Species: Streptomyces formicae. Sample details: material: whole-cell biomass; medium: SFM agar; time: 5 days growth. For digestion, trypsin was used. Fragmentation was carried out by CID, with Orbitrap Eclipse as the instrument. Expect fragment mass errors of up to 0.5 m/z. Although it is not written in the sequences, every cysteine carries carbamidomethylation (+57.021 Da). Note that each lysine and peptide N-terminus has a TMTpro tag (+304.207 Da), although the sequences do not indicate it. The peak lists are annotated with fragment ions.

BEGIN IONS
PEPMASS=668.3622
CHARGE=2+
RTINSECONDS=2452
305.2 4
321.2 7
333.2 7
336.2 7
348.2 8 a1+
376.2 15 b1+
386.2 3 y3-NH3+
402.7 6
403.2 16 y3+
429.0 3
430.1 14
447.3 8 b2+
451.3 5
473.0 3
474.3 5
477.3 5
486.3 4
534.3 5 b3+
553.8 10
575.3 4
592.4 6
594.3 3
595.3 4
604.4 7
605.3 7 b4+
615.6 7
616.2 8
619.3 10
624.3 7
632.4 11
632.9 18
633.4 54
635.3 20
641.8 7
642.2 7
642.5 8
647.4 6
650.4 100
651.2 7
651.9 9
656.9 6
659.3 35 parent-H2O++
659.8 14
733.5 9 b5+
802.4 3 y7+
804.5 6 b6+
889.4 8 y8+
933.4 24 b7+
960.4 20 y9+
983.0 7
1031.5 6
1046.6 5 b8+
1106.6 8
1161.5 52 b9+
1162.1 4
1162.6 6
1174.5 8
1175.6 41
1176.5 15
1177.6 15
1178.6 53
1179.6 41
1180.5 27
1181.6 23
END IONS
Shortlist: {"AASAQAEIDR": 0.99}
Matched intensity: 26%
Bond coverage: 9 of 9
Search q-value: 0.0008
Taxon: Streptomyces formicae
Stretches of unproven order: none